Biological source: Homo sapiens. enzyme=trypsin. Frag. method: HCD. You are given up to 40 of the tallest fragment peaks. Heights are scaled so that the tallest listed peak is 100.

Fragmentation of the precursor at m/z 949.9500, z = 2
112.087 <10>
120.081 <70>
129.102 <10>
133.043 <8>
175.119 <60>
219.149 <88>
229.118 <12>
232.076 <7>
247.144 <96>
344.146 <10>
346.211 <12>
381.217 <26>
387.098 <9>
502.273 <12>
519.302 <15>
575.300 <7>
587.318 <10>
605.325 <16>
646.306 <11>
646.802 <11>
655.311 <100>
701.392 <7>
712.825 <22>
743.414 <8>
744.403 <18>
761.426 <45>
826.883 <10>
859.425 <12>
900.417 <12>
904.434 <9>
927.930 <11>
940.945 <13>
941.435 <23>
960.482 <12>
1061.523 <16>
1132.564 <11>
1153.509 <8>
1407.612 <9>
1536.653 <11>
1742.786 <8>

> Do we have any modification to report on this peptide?
Yes. On the peptide: carbamidomethylation on C6.

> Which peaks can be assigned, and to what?
175.119: y(1) +R
519.302: y(4) +STR
761.426: y(6) +LE
575.300: y(10)++
655.311: y(11)++ +C(cam)
712.825: y(12)++ +D
826.883: y(14)++ +VE
900.417: y(15)++ +F
247.144: b(2) +VF
346.211: b(3) +V
502.273: y(4)-NH3
743.414: y(6)-H2O
744.403: y(6)-NH3
859.425: y(7)-NH3
960.482: y(8)-NH3
1061.523: y(9)-NH3
1132.564: y(10)-NH3
646.306: y(11)-H2O++
646.802: y(11)-NH3++
1407.612: y(12)-NH3
1536.653: y(13)-NH3
219.149: a(2)
940.945: parent-H2O++
941.435: parent-NH3++
229.118: int(VE)
232.076: int(C(cam)A)
344.146: int(VED)
112.087: immonium R-NH3
120.081: immonium F
133.043: immonium C(cam)

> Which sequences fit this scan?
1. VFVEDC(cam)ATTDLESTRR, 99%